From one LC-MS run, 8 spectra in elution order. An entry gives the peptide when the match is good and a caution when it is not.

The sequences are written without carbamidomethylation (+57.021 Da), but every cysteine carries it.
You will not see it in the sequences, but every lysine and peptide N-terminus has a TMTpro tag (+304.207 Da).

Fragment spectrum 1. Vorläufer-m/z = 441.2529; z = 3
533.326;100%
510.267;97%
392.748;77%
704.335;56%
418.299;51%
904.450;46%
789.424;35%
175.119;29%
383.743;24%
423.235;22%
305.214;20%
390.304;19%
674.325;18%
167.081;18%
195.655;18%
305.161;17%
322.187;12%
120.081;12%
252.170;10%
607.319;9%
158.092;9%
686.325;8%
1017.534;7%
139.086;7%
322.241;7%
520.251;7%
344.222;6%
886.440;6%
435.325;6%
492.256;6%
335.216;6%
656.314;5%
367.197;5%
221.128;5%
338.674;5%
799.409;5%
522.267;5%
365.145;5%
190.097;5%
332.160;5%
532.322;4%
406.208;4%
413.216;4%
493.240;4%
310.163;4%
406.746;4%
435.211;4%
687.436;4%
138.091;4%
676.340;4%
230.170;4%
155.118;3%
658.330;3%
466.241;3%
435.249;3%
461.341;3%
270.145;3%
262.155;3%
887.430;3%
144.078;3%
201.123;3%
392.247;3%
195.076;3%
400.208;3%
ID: IDIS(-18.01)PSTFR (very likely, 90%)
Monoisotopic mass: 1320.7362 Da; Neutral mass: 1320.737 Da
What each peak is:
- b2, 533.326
- y4, 510.267
- b1, 418.299
- y8, 904.450
- y7, 789.424
- y1, 175.119
- y3, 423.235
- cleaved tag, 305.214
- a1, 390.304
- int(S(-18.01)P), 167.081
- y2-NH3, 305.161
- y2, 322.187
- immonium F, 120.081
- y5, 607.319
- y1-NH3, 158.092
- int(S(-18.01)P-CO), 139.086
- y8-H2O, 886.440
- y4-H2O, 492.256
- int(IS(-18.01)PS), 367.197
- y6²⁺, 338.674
- y3-NH3, 406.208
- y4-NH3, 493.240
- y6, 676.340
- y6-H2O, 658.330
- p-H2O³⁺, 435.249
- y8-NH3, 887.430

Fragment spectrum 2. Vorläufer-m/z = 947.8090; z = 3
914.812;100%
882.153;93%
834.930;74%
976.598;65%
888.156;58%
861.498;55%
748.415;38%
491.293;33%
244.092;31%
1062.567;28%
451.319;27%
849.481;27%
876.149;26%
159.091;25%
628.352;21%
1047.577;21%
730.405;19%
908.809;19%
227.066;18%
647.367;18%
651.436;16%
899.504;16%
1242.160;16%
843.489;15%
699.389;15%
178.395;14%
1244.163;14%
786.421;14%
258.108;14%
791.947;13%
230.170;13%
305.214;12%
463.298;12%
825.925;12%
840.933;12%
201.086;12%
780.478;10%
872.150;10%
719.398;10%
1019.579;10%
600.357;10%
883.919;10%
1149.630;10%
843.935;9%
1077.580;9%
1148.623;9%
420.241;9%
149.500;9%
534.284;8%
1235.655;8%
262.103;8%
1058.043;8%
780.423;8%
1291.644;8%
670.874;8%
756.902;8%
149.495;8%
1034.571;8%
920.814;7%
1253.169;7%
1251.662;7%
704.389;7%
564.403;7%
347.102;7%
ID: WHASLYPAS(+79.97)GRSS(+79.97)PVESLK selected as M+1 (toss-up, 50%); or WHASLYPASGRS(+79.97)S(+79.97)PVESLK selected as M+1 (toss-up, 45%); or WHASLYPAS(+79.97)GRS(+79.97)SPVESLK selected as M+1 (long shot, 5%)
Neutral mass: 2840.405 Da (M+1 peak)
What each peak is (best match):
- p-H3PO4³⁺, 914.812
- y6, 976.598
- b1, 491.293
- b6, 1062.567
- y1, 451.319
- immonium W, 159.091
- b2, 628.352
- y3, 651.436
- b5, 899.504
- b3, 699.389
- b4, 786.421
- cleaved tag, 305.214
- a1, 463.298
- y13-H3PO4²⁺, 840.933
- y4, 780.478
- a2, 600.357
- b13-H3PO4²⁺, 883.919
- y17-H3PO4²⁺, 1058.043
- b11-H3PO4²⁺, 756.902
- a6, 1034.571
- y2, 564.403

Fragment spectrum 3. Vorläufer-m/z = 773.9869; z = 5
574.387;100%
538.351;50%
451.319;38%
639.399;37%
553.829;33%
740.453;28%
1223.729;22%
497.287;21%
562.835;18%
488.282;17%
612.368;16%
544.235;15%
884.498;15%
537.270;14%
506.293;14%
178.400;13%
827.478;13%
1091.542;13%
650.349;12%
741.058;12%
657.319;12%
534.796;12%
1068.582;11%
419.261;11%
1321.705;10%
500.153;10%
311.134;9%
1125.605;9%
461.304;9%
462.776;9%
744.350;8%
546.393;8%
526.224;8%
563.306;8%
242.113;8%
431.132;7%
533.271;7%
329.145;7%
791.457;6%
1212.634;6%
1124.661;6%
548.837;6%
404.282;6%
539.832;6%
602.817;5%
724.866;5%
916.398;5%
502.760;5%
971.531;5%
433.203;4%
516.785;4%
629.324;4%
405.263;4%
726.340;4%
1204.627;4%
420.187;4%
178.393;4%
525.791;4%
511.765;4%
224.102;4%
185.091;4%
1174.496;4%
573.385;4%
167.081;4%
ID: VGLPS(+79.97)PSSLVPGSSSQLSGN(+0.98)GNSGTSGPSGSTTSK selected as M+1 (likely, 70%); or VGLPS(+79.97)PSSLVPGSSSQLSGNGN(+0.98)SGTSGPSGSTTSK selected as M+1 (long shot, 15%)
Neutral mass: 3864.898 Da (M+1 peak)
What each peak is (best match):
- b3, 574.387
- y2, 538.351
- y1, 451.319
- y3, 639.399
- y4, 740.453
- b10-H3PO4, 1223.729
- int(PGSSSQ), 544.235
- y6, 884.498
- y5, 827.478
- b8-H2O, 1091.542
- y8²⁺, 534.796
- y8, 1068.582
- b10, 1321.705
- y9, 1125.605
- b2, 461.304
- a3, 546.393
- y9²⁺, 563.306
- int(PGS), 242.113
- int(PGSS), 329.145
- y10, 1212.634
- b9-H3PO4, 1124.661
- b1, 404.282
- y7, 971.531
- b9-H2O, 1204.627
- y8-H2O²⁺, 525.791
- int(PGS-H2O), 224.102
- int(PS), 185.091
- int(PS-H2O), 167.081

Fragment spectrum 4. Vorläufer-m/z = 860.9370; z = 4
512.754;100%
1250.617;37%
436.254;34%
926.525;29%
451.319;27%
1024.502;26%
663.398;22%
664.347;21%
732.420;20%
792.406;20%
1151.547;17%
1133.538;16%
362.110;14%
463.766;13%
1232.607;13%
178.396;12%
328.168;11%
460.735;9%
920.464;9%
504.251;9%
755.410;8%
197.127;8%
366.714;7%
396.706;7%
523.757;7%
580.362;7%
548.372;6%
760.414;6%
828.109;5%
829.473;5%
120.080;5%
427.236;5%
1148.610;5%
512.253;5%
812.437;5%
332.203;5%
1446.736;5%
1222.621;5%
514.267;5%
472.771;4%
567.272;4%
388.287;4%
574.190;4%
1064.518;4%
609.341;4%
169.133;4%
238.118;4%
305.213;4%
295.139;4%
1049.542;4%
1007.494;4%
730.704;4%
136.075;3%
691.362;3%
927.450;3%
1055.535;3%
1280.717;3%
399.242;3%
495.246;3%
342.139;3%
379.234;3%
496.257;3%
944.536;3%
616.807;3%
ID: MPMQQSGSVPVMVSLQGPASVPPS(+79.97)PDK selected as M+1 (very likely, 90%); or MPMQQSGSVPVMVSLQ(+0.98)GPASVPPS(+79.97)PDK (long shot, 10%)
Monoisotopic mass: 3438.7248 Da; Neutral mass: 3439.719 Da (M+1 peak)
What each peak is (best match):
- y6²⁺, 512.754
- b9, 1250.617
- b1, 436.254
- y6-H3PO4, 926.525
- y1, 451.319
- y6, 1024.502
- y3, 663.398
- b3, 664.347
- y4-H3PO4, 732.420
- b4, 792.406
- b8, 1151.547
- b8-H2O, 1133.538
- int(PPS(+79.97)), 362.110
- y6-H3PO4²⁺, 463.766
- b9-H2O, 1232.607
- int(PVM), 328.168
- b5, 920.464
- int(VP), 197.127
- y4-H3PO4²⁺, 366.714
- y5-H3PO4, 829.473
- int(VPVM), 427.236
- y3²⁺, 332.203
- b11, 1446.736
- a9, 1222.621
- int(PVMVS), 514.267
- int(PPS(+79.97)PD), 574.190
- b7, 1064.518
- int(VP-CO), 169.133
- cleaved tag, 305.213
- b6, 1007.494
- y5, 927.450
- y10-H3PO4, 1280.717

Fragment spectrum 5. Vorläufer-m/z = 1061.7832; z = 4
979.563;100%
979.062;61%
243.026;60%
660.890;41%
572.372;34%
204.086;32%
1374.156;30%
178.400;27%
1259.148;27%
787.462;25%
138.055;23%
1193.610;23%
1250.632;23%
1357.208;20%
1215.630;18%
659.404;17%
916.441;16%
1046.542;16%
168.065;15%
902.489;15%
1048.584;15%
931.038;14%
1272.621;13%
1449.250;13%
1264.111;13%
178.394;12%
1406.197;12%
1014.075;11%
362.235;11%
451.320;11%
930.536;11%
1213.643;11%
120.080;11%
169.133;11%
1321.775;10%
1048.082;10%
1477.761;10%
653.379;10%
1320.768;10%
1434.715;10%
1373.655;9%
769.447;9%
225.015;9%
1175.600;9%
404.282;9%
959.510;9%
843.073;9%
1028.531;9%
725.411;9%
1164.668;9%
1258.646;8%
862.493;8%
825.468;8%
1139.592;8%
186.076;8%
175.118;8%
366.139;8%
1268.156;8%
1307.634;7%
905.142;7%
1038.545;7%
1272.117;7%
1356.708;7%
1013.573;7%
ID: GPLSQN(+0.98)GSFGPSPVSGGECS(+79.97)PPLTVEPPVRPLSATLNR (very likely, 90%)
Monoisotopic mass: 4243.0945 Da; Neutral mass: 4243.104 Da
What each peak is:
- y18²⁺+i, 979.563
- y18²⁺, 979.062
- y12²⁺, 660.890
- b3, 572.372
- b5, 787.462
- b9, 1193.610
- b10, 1250.632
- y26-H3PO4²⁺+i, 1357.208
- b4, 659.404
- b8, 1046.542
- b6, 902.489
- y17²⁺+i, 931.038
- y23²⁺, 1264.111
- y19-H3PO4²⁺+i, 1014.075
- b1, 362.235
- y17²⁺, 930.536
- immonium F, 120.080
- y12+i, 1321.775
- y12, 1320.768
- b12, 1434.715
- b5-H2O, 769.447
- b9-H2O, 1175.600
- b7, 959.510
- b8-H2O, 1028.531
- y13²⁺, 725.411
- y24-H3PO4²⁺, 1258.646
- y15²⁺, 825.468
- y1, 175.118
- y24²⁺, 1307.634
- y26-H3PO4²⁺, 1356.708
- y19-H3PO4²⁺, 1013.573

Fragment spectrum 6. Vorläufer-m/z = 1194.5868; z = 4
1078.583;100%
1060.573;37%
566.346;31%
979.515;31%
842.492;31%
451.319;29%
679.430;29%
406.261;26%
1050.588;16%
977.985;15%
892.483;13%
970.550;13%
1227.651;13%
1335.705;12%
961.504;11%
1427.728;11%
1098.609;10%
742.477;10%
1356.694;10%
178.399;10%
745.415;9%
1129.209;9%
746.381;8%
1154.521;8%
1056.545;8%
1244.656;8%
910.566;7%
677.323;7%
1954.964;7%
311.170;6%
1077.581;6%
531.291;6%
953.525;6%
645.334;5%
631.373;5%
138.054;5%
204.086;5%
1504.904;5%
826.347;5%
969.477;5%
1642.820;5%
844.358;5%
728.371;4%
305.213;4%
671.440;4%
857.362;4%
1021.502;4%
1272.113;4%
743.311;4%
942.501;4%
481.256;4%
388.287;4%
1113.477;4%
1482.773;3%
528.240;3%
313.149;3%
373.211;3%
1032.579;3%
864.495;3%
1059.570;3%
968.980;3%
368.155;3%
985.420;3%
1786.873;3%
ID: TPQNFSVPS(+79.97)PGPLNTPVNPSSVMSPAGSSQAEEQQYLDK selected as M+1 (toss-up, 60%); or TPQNFSVPSPGPLNT(+79.97)PVNPSSVMSPAGSSQAEEQQYLDK selected as M+1 (long shot, 25%)
Neutral mass: 4774.318 Da (M+1 peak)
What each peak is (best match):
- b7, 1078.583
- b7-H2O, 1060.573
- y2, 566.346
- b6, 979.515
- y4, 842.492
- y1, 451.319
- y3, 679.430
- b1, 406.261
- a7, 1050.588
- y15²⁺, 977.985
- b5, 892.483
- y5, 970.550
- y7, 1227.651
- b6-H2O, 961.504
- y9, 1427.728
- y6, 1098.609
- y8, 1356.694
- b4, 745.415
- b9-H3PO4, 1244.656
- y15, 1954.964
- int(PVN), 311.170
- y5-NH3, 953.525
- b3, 631.373
- y15-NH3²⁺, 969.477
- y11, 1642.820
- cleaved tag, 305.213
- y16²⁺, 1021.502
- y21²⁺, 1272.113
- int(PAGSSQ), 528.240
- int(NTP), 313.149
- y15-H2O²⁺, 968.980
- y13, 1786.873

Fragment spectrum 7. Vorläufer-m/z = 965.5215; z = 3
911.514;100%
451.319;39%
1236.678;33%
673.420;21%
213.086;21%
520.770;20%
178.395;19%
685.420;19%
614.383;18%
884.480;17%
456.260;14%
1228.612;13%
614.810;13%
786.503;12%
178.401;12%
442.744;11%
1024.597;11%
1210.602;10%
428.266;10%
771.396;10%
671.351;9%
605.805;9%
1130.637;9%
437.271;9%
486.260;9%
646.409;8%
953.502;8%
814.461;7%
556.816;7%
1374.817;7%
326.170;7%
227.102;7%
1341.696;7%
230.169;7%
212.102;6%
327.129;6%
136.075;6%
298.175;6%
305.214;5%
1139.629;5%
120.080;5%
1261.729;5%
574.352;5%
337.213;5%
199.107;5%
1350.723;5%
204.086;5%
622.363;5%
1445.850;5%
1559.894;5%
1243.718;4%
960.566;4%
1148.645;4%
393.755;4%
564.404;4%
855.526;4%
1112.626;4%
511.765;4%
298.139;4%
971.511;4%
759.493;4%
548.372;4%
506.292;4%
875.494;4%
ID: SLS(+79.97)VLSSSTIIANPDIPEAYK selected as M+1 (toss-up, 50%); or S(+79.97)LSVLSSSTIIANPDIPEAYK selected as M+1 (toss-up, 50%)
Neutral mass: 2893.543 Da (M+1 peak)
What each peak is (best match):
- y5, 911.514
- y1, 451.319
- y8, 1236.678
- b4-H3PO4, 673.420
- int(PD), 213.086
- y3, 685.420
- y2, 614.383
- b5, 884.480
- y5²⁺, 456.260
- b9-H2O, 1228.612
- b5-H3PO4, 786.503
- y6, 1024.597
- b4, 771.396
- b6-H2O, 953.502
- y4, 814.461
- b11-H3PO4, 1374.817
- int(PDI), 326.170
- int(PE), 227.102
- b10-H2O, 1341.696
- int(NP), 212.102
- int(NPD), 327.129
- immonium Y, 136.075
- cleaved tag, 305.214
- y7, 1139.629
- b10-H3PO4, 1261.729
- b3-H3PO4, 574.352
- int(PE-CO), 199.107
- y9, 1350.723
- b12-H3PO4, 1445.850
- b13-H3PO4, 1559.894
- b7-H3PO4, 960.566
- b9-H3PO4, 1148.645
- int(PEA), 298.139
- b6, 971.511

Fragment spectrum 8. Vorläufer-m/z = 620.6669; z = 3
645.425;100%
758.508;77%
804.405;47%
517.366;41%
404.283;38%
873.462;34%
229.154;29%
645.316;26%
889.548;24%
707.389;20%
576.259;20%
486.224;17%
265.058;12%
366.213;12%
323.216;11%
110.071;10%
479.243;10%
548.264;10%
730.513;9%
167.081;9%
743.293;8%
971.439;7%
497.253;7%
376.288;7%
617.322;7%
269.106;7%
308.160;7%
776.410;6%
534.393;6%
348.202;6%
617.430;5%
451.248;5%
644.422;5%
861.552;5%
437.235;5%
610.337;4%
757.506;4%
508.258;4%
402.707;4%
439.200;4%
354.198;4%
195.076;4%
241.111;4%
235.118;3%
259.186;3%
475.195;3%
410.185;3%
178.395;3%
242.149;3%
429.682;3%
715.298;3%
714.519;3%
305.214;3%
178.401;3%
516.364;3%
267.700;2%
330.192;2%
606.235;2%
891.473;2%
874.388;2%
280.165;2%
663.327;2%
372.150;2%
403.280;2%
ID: VIQLMPS(+79.97)PIMHPL (near certain, 99%)
Monoisotopic mass: 1858.9775 Da; Neutral mass: 1858.979 Da
What each peak is:
- b3, 645.425
- b4, 758.508
- b2, 517.366
- b1, 404.283
- y8-H3PO4, 873.462
- y2, 229.154
- b5, 889.548
- y6, 707.389
- y8²⁺, 486.224
- int(PS(+79.97)), 265.058
- y3, 366.213
- immonium H, 110.071
- y4-H2O, 479.243
- a4, 730.513
- int(PS(+79.97)PIMH), 743.293
- y8, 971.439
- y4, 497.253
- a1, 376.288
- int(MH), 269.106
- y7-H3PO4, 776.410
- y3-H2O, 348.202
- a3, 617.430
- a5, 861.552
- y8-H3PO4²⁺, 437.235
- y5, 610.337
- y6²⁺, 354.198
- int(MH-CO), 241.111
- int(HP), 235.118
- int(PS(+79.97)PI), 475.195
- int(IQ), 242.149
- cleaved tag, 305.214
- int(PS(+79.97)PIM), 606.235
- y7, 874.388

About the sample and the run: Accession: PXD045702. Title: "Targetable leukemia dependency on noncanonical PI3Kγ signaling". The sample originates from Homo sapiens. Conditions of this sample: extract: phosphopeptide enrichment (Fe-NTA). Proteins were cut into peptides with trypsin. Data were collected with HCD fragmentation on Orbitrap Fusion Lumos.